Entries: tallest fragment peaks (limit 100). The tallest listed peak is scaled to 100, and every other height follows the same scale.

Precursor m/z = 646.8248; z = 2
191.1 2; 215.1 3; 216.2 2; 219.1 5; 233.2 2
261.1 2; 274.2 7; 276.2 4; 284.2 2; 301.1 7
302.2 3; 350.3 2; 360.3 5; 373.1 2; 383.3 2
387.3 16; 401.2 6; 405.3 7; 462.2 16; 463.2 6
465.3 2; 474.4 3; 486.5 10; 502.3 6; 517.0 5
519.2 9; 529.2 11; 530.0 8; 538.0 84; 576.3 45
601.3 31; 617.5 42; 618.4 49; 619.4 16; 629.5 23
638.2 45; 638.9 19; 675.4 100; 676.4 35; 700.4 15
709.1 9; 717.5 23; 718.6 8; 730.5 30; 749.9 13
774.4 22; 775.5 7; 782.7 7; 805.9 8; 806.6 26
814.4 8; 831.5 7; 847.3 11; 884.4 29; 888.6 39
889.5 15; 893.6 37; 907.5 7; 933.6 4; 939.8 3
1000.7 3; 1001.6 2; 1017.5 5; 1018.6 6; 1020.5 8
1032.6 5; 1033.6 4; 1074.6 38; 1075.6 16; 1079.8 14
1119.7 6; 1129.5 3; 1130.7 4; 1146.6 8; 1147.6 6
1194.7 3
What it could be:
#1 AFWNVVNWEK | confident, 99%
Chemical formula: C63H85N15O15; Mass error: +0.1 ppm; Explained intensity: 63%; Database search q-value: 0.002; Organism: Staphylococcus aureus; Precursor neutral mass: 1291.635 Da; Termini: one end was not made by the enzyme; Order not fixed by the main ion series: A1-F2
Annotation: b(2)+ 219.1; y(2)+ 276.2; b(3)-H2O+ 387.3; b(3)+ 405.3; y(3)+ 462.2; y(3)+ iso1 463.2; b(4)-NH3+ 502.3; b(4)+ 519.2; y(8)++ 538.0; y(4)+ 576.3; b(5)-NH3+ 601.3; b(5)+ 618.4; b(5)+ iso1 619.4; parent-H2O++ 638.2; y(5)+ 675.4; y(5)+ iso1 676.4; b(6)-NH3+ 700.4; b(6)+ 717.5; b(6)+ iso1 718.6; y(6)+ 774.4; y(6)+ iso1 775.5; b(7)-NH3+ 814.4; b(7)+ 831.5; y(7)+ 888.6; y(7)+ iso1 889.5; b(8)+ 1017.5; y(8)+ 1074.6; y(8)+ iso1 1075.6; b(9)-NH3+ 1129.5; b(9)+ 1146.6; b(9)+ iso1 1147.6

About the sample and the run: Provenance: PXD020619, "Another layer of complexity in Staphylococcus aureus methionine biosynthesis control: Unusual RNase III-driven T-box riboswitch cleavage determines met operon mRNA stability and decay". Material from Staphylococcus aureus subsp. aureus str. Newman was analysed. Sample conditions: strain: Newman; material: cells; medium: chemically defined medium without methionine; treatment: methionine addition after methionine deprivation; dose: 10 mM methionine. Peptides were generated by digestion with trypsin. Fragments were measured at unit resolution, so match them within 0.5 m/z.